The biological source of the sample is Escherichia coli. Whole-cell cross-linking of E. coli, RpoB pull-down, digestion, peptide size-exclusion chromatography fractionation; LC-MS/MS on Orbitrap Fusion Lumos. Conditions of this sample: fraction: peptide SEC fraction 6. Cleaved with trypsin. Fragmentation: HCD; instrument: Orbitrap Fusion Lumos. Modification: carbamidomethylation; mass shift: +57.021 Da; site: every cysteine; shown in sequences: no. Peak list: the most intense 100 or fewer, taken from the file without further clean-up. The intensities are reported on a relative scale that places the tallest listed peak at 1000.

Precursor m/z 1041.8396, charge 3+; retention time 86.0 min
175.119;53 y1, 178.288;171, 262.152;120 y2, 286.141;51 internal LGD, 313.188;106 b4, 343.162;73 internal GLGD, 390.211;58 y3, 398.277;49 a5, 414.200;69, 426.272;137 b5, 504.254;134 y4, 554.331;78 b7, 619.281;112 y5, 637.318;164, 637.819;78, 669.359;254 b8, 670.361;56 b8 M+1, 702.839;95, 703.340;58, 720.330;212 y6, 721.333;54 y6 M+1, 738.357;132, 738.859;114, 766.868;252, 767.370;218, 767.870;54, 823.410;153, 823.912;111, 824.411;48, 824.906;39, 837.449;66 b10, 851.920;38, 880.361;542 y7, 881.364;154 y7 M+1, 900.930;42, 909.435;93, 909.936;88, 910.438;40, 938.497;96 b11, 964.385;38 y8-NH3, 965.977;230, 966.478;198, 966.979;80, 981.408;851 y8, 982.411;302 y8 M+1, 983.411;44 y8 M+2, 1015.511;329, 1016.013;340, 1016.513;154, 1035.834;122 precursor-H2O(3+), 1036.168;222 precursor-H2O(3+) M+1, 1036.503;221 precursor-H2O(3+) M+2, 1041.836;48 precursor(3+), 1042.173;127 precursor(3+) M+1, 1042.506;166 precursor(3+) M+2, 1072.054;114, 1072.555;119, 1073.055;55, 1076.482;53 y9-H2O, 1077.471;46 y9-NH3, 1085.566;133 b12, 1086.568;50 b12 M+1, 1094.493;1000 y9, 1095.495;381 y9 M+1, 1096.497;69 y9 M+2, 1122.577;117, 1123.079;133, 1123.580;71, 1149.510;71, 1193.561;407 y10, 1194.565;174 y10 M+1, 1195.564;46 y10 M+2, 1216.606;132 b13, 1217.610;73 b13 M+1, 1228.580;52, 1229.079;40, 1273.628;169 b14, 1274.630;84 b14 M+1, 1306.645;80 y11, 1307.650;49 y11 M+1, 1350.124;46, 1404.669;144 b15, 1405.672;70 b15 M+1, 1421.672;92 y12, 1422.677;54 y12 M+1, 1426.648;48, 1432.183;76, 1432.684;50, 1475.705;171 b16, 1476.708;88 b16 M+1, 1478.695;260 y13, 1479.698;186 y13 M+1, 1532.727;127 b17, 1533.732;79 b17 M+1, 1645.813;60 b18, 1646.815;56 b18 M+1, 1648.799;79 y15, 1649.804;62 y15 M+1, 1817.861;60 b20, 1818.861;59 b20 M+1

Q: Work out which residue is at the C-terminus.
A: The residue is arginine (R).

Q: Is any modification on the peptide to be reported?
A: No, none to report.

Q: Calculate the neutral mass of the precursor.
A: (m/z − 1.00728) × 3 = 3122.497 Da.

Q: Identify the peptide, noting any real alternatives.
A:
  LGAALGADPATFMGMAGLGDLVLTCTDNQSR | 0.99

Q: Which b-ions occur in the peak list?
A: b4, b5, b7, b8, b10, b11, b12, b13, b14, b15, b16, b17, b18 and b20.

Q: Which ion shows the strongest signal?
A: What appears at m/z 1094.493 is y9, namely the last 9 residues (LTCTDNQSR), charge 1+.

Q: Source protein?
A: Glycerol-3-phosphate dehydrogenase [NAD(P)+] (gpsA, P0A6S9), residues 229 to 259.